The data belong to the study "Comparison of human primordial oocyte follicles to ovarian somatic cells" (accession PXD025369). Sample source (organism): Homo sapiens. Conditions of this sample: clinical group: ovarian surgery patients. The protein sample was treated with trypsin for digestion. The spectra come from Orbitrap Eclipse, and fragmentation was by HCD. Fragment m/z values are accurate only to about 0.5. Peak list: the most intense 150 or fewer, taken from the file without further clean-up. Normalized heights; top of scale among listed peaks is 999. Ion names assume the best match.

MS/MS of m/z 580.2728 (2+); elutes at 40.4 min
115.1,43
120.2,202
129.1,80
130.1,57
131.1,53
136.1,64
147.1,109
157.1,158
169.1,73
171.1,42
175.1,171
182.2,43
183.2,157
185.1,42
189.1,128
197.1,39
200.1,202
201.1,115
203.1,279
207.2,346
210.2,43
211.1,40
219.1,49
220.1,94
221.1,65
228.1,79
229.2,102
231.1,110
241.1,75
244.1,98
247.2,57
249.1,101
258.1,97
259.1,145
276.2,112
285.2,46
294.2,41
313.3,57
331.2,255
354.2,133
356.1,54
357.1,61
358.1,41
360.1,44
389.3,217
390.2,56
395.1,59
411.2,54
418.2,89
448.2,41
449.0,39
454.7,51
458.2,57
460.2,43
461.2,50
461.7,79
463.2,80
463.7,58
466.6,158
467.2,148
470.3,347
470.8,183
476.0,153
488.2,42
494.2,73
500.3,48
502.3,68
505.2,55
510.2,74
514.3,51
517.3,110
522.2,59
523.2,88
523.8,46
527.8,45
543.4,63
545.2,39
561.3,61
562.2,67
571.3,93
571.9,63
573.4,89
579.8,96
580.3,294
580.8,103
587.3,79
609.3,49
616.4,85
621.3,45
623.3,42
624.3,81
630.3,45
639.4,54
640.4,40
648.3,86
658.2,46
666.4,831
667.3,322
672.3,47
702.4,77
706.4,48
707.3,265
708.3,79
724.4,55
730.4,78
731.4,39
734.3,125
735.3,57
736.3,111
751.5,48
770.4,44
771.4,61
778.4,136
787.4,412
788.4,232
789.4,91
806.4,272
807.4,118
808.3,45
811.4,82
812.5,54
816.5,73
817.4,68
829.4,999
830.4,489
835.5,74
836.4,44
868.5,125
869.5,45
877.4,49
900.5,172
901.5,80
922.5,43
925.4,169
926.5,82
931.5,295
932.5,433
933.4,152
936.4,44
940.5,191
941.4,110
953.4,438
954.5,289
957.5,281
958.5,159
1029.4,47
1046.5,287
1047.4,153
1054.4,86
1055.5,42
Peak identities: 120.2 [imm(F)]; 136.1 [imm(Y)]; 175.1 [a2]; 185.1 [b2-H2O]; 189.1 [y2-H2O]; 203.1 [b2]; 207.2 [y2]; 331.2 [b3]; 354.2 [y3]; 470.3 [y8-H2O²⁺]; 494.2 [b4]; 523.2 [a5]; 571.3 [parent-H2O²⁺]; 609.3 [y5]; 648.3 [y6-H2O]; 666.4 [y6]; 667.3 [y6 13C]; 707.3 [b6]; 708.3 [b6 13C]; 806.4 [b7]; 807.4 [b7 13C]; 811.4 [y7-H2O]; 829.4 [y7]; 830.4 [y7 13C]; 936.4 [b8-NH3]; 940.5 [y8-NH3]; 941.4 [y8-NH3 13C]; 953.4 [b8]; 954.5 [b8 13C]; 957.5 [y8]; 958.5 [y8 13C]; 1054.4 [b9]
ID: SDQYGRVFTS (0.99)
Modified residues: none
Elemental formula: C50H74N14O18
Precursor error: +0.4 ppm
Termini: one end was not made by the enzyme
Order taken from the database: S1-D2